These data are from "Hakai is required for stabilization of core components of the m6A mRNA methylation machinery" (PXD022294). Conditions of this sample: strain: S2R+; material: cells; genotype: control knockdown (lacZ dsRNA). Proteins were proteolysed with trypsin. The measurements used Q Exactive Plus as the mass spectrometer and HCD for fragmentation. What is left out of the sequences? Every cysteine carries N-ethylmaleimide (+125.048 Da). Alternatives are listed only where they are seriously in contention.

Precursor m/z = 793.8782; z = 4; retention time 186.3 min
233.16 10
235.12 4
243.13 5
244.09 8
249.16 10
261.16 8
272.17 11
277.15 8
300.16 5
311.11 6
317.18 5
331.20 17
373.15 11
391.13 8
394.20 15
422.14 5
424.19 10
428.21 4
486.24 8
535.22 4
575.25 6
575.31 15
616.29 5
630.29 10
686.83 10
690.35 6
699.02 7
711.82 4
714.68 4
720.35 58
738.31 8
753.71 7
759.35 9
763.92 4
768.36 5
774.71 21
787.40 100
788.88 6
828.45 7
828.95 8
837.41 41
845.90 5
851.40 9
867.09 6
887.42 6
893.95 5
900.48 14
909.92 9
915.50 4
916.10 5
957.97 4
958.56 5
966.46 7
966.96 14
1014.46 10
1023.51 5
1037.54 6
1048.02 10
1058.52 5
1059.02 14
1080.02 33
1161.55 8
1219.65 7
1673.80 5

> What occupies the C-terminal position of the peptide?
R, arginine.

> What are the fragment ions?
575.31 y5, 690.35 y6 +D, 787.40 y7 +P, 394.20 y7²⁺, 900.48 y8 +L, 1037.54 y9 +H, 720.35 y12²⁺ +SEW, 788.88 y13²⁺ +H, 1673.80 y14 +P, 837.41 y14²⁺, 893.95 y15²⁺ +L, 957.97 y16²⁺ +Q, 1080.02 y18²⁺ +PM(ox), 1161.55 y19²⁺ +Y, 774.71 y19³⁺, 300.16 b3 +LAD, 428.21 b4 +Q, 575.25 b5 +M(ox), 738.31 b6 +Y, 851.40 b7 +L, 1014.46 b8 +Y, 1048.02 y18-CH4SO²⁺, 235.12 int PH, 244.09 int DQ, 249.16 int YL-CO, 277.15 int YL, 311.11 int M(ox)Y, 373.15 int PM(ox)Q, 391.13 int DQM(ox), 424.19 int M(ox)YL, 486.24 int PM(ox)QL

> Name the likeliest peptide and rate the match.
LADQM(ox)YLYPM(ox)QLPHSEWHLPDLSAER (prob. 99%)

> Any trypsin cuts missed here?
No.

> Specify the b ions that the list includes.
b3, b4, b5, b6, b7 and b8.

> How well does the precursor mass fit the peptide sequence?
Theory gives m/z 793.8771; the error is then +1.4 ppm.